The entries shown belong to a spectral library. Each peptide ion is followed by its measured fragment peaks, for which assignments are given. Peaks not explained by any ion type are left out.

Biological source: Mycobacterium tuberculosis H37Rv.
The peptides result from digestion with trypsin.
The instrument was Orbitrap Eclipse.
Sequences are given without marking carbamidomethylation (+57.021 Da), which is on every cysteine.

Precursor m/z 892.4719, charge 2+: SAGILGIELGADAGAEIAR
175.119 562 y1
216.099 378 b3
242.150 223 AGI internal
246.158 223 y2
301.188 337 a4
329.184 243 b4
481.276 245 b6-18
687.376 428 y7
930.464 999 y10
1043.555 568 y11
1172.597 734 y12
1285.675 214 y13
1342.694 605 y14
Assignment confidence: very likely, 90%